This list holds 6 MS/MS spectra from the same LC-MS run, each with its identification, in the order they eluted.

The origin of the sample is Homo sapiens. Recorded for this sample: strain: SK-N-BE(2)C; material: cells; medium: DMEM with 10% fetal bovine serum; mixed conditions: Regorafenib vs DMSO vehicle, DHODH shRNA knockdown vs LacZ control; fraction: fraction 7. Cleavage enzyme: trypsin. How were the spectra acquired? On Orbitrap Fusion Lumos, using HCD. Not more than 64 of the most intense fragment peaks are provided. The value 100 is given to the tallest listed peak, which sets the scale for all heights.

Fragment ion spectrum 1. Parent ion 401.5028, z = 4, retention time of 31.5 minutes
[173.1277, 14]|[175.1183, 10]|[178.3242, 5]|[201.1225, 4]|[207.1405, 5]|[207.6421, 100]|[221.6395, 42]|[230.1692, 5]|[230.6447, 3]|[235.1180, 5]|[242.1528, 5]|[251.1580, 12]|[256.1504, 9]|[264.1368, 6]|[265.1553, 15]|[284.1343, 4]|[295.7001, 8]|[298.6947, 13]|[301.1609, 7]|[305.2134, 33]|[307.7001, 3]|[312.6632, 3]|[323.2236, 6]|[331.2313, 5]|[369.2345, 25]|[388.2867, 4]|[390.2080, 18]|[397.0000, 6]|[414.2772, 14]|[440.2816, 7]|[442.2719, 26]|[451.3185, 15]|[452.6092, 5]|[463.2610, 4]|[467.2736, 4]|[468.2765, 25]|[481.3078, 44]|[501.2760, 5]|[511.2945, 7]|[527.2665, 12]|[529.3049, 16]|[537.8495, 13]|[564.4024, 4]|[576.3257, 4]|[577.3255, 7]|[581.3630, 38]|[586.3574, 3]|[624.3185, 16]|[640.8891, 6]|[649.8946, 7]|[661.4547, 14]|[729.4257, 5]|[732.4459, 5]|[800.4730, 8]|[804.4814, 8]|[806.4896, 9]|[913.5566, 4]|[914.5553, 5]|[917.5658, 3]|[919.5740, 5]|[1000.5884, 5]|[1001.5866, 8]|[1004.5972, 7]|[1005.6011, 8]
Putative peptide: [TMTpro]-HSLSGRPLK[TMTpro]
Conf.: very high, 99%
Calculated monoisotopic mass: 1601.9863 Da; Error: -2.6 ppm; Explained intensity: 42%; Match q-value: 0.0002; Protein: Heterogeneous nuclear ribonucleoprotein M (HNRNPM, P52272); Protein positions: 135-143; Neutral mass: 1601.982 Da; Order not fixed by the main ion series: G5-R6
Peak assignments:
* 451.3185 = y1
* 564.4024 = y2
* 661.4547 = y3
* 331.2313 = y3^2
* 481.3078 = y6^2
* 537.8495 = y7^2
* 581.3630 = y8^2
* 442.2719 = b1
* 221.6395 = b1^2
* 529.3049 = b2
* 265.1553 = b2^2
* 729.4257 = b4
* 511.2945 = b2-H2O
* 256.1504 = b2-H2O^2
* 463.2610 = b6-NH3^2
* 414.2772 = a1
* 397.0000 = p-H2O^4
* 301.1609 = int SGR
* 305.2134 = tag ion

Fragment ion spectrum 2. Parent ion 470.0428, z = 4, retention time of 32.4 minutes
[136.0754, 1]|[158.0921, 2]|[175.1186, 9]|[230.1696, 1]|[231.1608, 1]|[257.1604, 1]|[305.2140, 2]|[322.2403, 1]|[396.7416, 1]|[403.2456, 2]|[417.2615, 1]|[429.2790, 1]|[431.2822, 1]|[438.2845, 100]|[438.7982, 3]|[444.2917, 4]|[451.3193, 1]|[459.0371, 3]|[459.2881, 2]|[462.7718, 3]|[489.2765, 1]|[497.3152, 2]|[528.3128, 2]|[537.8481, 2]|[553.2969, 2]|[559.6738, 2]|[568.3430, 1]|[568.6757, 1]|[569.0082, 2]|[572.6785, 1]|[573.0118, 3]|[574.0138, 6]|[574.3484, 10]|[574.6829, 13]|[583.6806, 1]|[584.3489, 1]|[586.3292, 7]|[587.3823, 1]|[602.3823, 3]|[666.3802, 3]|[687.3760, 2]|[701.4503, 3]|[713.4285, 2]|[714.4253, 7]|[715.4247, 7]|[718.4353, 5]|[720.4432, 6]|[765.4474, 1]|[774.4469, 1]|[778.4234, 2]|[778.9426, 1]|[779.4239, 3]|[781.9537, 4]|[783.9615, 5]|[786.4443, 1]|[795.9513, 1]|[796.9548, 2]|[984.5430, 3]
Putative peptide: [TMTpro]-RK[TMTpro]PTVTPTVNR
Conf.: high, 90%
Calculated monoisotopic mass: 1876.1504 Da; Error: -4.4 ppm; Explained intensity: 14%; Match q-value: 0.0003; Protein: Ubiquitin carboxyl-terminal hydrolase 8 (USP8, P40818); Protein positions: 732-742; Neutral mass: 1876.142 Da; Order not fixed by the main ion series: P3-T4, V9-N10
Peak assignments:
* 175.1186 = y1
* 489.2765 = y4
* 586.3292 = y5
* 687.3760 = y6
* 786.4443 = y7
* 984.5430 = y9
* 231.1608 = b1^2
* 431.2822 = b6^3
* 497.3152 = b8^3
* 158.0921 = y1-NH3
* 438.7982 = b2-NH3^2
* 537.8481 = b4-NH3^2
* 587.3823 = b5-NH3^2
* 305.2140 = tag ion

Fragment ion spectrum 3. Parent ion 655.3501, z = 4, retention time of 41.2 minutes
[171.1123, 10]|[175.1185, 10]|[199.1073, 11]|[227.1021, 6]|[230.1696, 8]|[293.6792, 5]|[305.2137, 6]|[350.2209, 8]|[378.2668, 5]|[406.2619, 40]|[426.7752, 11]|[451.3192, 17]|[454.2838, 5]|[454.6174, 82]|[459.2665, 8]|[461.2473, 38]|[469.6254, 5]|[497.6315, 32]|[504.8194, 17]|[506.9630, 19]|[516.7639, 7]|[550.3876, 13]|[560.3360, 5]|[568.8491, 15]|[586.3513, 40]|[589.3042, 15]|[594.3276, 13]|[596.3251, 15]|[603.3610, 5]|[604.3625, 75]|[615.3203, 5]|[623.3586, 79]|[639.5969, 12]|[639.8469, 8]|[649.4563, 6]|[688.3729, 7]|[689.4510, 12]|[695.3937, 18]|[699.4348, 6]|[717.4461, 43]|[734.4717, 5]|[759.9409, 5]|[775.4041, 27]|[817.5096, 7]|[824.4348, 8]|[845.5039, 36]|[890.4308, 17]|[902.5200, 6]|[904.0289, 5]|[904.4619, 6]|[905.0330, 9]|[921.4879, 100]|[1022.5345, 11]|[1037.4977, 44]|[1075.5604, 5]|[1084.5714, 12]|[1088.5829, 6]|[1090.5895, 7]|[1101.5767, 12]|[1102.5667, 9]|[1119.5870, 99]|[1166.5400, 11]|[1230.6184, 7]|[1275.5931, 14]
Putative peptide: [TMTpro]-K[TMTpro]NGVQAM[Oxidation]VEFDSVQSAQR
Conf.: high, 90%
Calculated monoisotopic mass: 2617.3779 Da; Error: -2.5 ppm; Explained intensity: 14%; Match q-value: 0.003; Protein: Heterogeneous nuclear ribonucleoprotein L (HNRNPL, P14866); Protein positions: 229-246; Neutral mass: 2617.371 Da; Order not fixed by the main ion series: K1-V8, S15-Q17
Peak assignments:
* 175.1185 = y1
* 461.2473 = y4
* 589.3042 = y5
* 688.3729 = y6
* 775.4041 = y7
* 890.4308 = y8
* 1037.4977 = y9
* 1166.5400 = y10
* 305.2137 = tag ion

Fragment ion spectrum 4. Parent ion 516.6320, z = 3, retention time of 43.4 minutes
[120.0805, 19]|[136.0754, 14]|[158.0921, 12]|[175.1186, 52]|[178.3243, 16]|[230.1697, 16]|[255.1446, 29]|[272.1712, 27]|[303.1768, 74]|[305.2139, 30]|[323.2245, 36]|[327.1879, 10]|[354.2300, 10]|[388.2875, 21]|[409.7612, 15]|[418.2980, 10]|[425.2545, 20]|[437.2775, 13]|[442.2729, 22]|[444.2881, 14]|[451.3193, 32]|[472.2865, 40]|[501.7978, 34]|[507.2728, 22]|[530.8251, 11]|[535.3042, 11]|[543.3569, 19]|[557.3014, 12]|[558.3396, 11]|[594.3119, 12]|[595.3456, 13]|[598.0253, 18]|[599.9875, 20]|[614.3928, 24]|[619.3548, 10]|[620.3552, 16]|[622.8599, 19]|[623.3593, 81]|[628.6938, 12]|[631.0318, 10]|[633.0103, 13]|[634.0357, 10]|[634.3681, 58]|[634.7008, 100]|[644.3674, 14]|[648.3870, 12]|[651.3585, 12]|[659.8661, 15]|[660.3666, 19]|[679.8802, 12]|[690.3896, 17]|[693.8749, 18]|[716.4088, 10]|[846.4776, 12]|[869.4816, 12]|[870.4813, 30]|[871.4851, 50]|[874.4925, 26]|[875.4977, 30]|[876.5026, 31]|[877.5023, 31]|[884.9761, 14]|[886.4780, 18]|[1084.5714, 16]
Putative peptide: [TMTpro]-RDTINLLDQR
Conf.: high, 90%
Calculated monoisotopic mass: 1546.8752 Da; Error: -0.7 ppm; Explained intensity: 19%; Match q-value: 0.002; Protein: Golgi membrane protein 1 (GOLM1, Q8NBJ4); Protein positions: 385-394; Neutral mass: 1546.874 Da; Order not fixed by the main ion series: R1-N5, L6-D8
Peak assignments:
* 175.1186 = y1
* 303.1768 = y2
* 644.3674 = y5
* 623.3593 = b8^2
* 158.0921 = y1-NH3
* 660.3666 = b3-NH3
* 305.2139 = tag ion

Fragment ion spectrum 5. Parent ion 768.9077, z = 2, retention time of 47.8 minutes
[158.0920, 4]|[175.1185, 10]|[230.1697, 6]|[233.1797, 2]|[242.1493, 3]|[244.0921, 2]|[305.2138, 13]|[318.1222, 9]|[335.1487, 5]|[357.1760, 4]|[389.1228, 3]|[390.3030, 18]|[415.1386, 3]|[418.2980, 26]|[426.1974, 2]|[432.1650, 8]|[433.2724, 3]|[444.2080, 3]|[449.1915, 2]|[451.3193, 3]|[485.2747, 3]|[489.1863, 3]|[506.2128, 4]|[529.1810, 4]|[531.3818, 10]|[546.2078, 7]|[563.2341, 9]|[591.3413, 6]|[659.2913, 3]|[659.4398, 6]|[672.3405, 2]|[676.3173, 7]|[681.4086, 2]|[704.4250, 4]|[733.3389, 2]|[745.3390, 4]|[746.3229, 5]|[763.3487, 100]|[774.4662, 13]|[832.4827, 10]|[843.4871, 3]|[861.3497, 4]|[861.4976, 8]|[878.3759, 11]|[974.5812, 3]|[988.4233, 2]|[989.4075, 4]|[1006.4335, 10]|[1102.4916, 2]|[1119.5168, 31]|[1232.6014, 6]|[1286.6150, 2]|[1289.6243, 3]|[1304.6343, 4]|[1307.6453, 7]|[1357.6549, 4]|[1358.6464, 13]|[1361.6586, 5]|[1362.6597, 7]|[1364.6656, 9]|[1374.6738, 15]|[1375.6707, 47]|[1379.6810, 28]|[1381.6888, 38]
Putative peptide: [TMTpro]-ILQDSLGGNC[Carbamidomethyl]R
Conf.: very high, 99%
Calculated monoisotopic mass: 1535.8051 Da; Error: -2.7 ppm; Explained intensity: 60%; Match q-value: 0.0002; Neutral mass: 1535.801 Da; Order not fixed by the main ion series: none
Peak assignments:
* 175.1185 = y1
* 335.1487 = y2
* 449.1915 = y3
* 506.2128 = y4
* 563.2341 = y5
* 676.3173 = y6
* 763.3487 = y7
* 878.3759 = y8
* 1006.4335 = y9
* 1119.5168 = y10
* 418.2980 = b1
* 531.3818 = b2
* 659.4398 = b3
* 774.4662 = b4
* 861.4976 = b5
* 974.5812 = b6
* 158.0920 = y1-NH3
* 318.1222 = y2-NH3
* 432.1650 = y3-NH3
* 489.1863 = y4-NH3
* 546.2078 = y5-NH3
* 659.2913 = y6-NH3
* 745.3390 = y7-H2O
* 746.3229 = y7-NH3
* 861.3497 = y8-NH3
* 988.4233 = y9-H2O
* 989.4075 = y9-NH3
* 1102.4916 = y10-NH3
* 843.4871 = b5-H2O
* 390.3030 = a1
* 242.1493 = int LQ
* 244.0921 = int QD
* 357.1760 = int LQD
* 389.1228 = int GGNC[Carbamidomethyl]
* 444.2080 = int LQDS
* 305.2138 = tag ion

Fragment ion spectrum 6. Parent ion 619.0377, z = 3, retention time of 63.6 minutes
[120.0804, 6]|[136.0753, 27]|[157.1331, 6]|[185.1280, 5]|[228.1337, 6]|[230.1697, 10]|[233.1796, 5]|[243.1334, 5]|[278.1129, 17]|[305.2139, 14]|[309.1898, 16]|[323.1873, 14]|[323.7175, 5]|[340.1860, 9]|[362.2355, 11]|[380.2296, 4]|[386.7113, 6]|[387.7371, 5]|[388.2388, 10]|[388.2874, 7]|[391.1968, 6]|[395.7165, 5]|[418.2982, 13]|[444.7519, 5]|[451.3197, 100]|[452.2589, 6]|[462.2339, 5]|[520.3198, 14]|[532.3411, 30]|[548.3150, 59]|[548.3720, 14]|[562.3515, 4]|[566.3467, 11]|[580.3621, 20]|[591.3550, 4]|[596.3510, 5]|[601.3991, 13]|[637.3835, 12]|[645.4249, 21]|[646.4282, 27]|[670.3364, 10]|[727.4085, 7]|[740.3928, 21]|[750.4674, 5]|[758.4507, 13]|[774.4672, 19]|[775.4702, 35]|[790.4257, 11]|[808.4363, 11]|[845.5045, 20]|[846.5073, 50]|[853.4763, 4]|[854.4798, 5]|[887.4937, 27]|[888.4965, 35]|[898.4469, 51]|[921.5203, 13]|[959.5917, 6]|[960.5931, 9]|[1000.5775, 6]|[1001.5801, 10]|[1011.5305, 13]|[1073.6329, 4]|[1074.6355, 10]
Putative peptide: [TMTpro]-DISSTLIALADK[TMTpro]
Conf.: very high, 98%
Calculated monoisotopic mass: 1854.0959 Da; Error: -2.5 ppm; Explained intensity: 19%; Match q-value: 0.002; Protein: Metastasis-associated protein MTA1 (MTA1, Q13330); Protein positions: 50-61; Neutral mass: 1854.091 Da; Order not fixed by the main ion series: D1-T5, I7-A8
Peak assignments:
* 451.3197 = y1
* 566.3467 = y2
* 637.3835 = y3
* 750.4674 = y4
* 808.4363 = b5
* 921.5203 = b6
* 790.4257 = b5-H2O
* 305.2139 = tag ion
Probably mixed in: [TMTpro]-GWPLELIC[Carbamidomethyl]EK[TMTpro] (3+), giving b2 548.3150, y2 580.3621, y3 740.3928, b4 758.4507, y4 853.4763, b5 887.4937, b6 1000.5775